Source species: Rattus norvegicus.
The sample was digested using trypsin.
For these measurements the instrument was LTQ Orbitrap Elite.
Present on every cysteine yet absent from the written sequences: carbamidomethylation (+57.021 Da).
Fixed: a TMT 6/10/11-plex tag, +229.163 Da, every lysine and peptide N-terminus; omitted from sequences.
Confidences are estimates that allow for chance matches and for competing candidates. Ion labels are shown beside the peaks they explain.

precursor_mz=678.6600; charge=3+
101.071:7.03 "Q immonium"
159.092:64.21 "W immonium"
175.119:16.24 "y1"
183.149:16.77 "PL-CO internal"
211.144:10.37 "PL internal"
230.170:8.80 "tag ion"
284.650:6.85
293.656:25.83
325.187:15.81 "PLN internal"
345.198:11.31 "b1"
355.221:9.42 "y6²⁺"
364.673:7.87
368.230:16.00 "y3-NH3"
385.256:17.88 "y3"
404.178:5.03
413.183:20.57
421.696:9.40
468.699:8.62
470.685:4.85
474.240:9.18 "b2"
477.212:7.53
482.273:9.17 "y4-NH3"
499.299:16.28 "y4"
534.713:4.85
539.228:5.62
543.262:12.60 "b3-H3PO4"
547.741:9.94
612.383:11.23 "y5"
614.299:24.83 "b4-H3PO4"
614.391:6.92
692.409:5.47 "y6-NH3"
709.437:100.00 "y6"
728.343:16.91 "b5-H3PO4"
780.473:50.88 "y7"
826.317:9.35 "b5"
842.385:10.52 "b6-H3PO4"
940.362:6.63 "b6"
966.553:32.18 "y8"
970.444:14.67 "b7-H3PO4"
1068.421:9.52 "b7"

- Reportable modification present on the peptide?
  Yes, it bears phosphorylation on S3.

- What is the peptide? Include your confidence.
  DES(+79.97)ANNQWAPLNPIR
Reliability: very high, 99%

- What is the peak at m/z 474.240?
  Identity of m/z 474.240: b2 - the first 2 residues (DE), charge 1+.